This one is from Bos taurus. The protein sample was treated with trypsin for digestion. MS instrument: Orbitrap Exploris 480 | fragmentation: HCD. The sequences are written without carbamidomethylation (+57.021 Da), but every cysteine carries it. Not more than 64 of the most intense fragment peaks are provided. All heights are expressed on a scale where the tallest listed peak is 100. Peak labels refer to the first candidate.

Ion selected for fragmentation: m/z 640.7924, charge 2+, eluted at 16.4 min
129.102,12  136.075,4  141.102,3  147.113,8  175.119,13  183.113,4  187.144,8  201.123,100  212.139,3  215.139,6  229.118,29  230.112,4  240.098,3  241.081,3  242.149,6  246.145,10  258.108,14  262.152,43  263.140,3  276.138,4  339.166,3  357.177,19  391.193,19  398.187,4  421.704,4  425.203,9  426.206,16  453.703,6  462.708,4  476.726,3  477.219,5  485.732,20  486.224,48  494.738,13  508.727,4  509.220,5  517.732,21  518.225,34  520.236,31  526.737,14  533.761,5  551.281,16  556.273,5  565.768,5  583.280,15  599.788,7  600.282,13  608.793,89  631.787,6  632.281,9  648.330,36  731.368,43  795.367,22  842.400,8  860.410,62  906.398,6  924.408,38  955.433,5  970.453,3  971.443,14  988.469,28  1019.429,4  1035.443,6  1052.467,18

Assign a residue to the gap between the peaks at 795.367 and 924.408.
The two peaks differ by 129.041; this matches glutamate (E), residue mass 129.043.

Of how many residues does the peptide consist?
10 residues long.

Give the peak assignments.
* 175.119 = y1
* 262.152 = y2
* 391.193 = y3
* 520.236 = y4
* 648.330 = y5
* 795.367 = y6
* 398.187 = y6^2
* 924.408 = y7
* 462.708 = y7^2
* 1052.467 = y8
* 526.737 = y8^2
* 583.280 = y9^2
* 229.118 = b2
* 357.177 = b3
* 486.224 = b4
* 1019.429 = b8
* 731.368 = y6-64
* 860.410 = y7-64
* 906.398 = y7-18
* 453.703 = y7-18^2
* 988.469 = y8-64
* 1035.443 = y8-17
* 494.738 = y8-64^2
* 517.732 = y8-18^2
* 518.225 = y8-17^2
* 551.281 = y9-64^2
* 339.166 = b3-18
* 955.433 = b8-64
* 201.123 = a2
* 608.793 = precursor-64^2
* 631.787 = precursor-18^2
* 632.281 = precursor-17^2
* 230.112 = int(QE-28)
* 240.098 = int(QE-18)
* 242.149 = int(LQ)
* 258.108 = int(QE)
* 276.138 = int(M(+15.99)K)

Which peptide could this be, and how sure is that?
1. DLQEM(+15.99)KEESR | 0.99

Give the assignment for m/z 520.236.
m/z 520.236 = y4; the last 4 residues (EESR), charge 1+.

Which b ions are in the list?
b2, b3, b4 and b8.